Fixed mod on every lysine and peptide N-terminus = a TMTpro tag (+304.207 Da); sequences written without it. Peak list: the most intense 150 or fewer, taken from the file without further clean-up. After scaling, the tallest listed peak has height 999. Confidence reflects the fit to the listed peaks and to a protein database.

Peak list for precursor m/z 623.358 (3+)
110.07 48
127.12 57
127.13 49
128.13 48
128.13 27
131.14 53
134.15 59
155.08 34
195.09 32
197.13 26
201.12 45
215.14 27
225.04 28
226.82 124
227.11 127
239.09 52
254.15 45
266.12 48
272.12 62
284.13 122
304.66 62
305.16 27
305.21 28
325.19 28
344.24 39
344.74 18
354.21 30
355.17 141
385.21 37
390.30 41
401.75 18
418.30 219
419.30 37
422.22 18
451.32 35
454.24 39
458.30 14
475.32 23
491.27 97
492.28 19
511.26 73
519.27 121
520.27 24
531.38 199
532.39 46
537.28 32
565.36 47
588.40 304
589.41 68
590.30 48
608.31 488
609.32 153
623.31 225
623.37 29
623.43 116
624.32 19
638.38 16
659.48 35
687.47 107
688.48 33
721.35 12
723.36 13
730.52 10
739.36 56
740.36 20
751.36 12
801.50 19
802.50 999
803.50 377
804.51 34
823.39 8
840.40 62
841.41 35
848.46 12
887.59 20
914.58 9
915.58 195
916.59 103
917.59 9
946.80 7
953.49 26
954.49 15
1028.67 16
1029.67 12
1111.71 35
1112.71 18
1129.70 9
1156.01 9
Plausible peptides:
  LIGVDILTMPGVAGHA (very high)
Monoisotopic mass: 1867.0562 Da
Stretches of unproven order: H15-A16
Assignments:
227.11 y2
284.13 y3
355.17 y4
454.24 y5
511.26 y6
608.31 y7
304.66 y7++
739.36 y8
840.40 y9
953.49 y10
418.30 b1
531.38 b2
588.40 b3
687.47 b4
802.50 b5
915.58 b6
1028.67 b7
266.12 y3-H2O
1111.71 b8-H2O
390.30 a1
659.48 a4
887.59 a6
155.08 PG internal
195.09 GH internal
197.13 LT-H2O internal
215.14 LT internal
254.15 PGV internal
272.12 GVD internal
325.19 PGVA internal
385.21 IGVD internal
519.27 PGVAGH internal
110.07 H immonium
305.21 intact tag
127.12 tag reporter
127.13 tag reporter
128.13 tag reporter
128.13 tag reporter
131.14 tag reporter
134.15 tag reporter
305.16 y7++ M+1
419.30 b1 M+1
520.27 PGVAGH internal M+1
532.39 b2 M+1
589.41 b3 M+1
609.32 y7 M+1
688.48 b4 M+1
740.36 y8 M+1
803.50 b5 M+1
804.51 b5 M+2
841.41 y9 M+1
916.59 b6 M+1
917.59 b6 M+2
954.49 y10 M+1
1029.67 b7 M+1
1112.71 b8-H2O M+1

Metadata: For digestion, trypsin was used. Mass spectrometer: Orbitrap Fusion Lumos.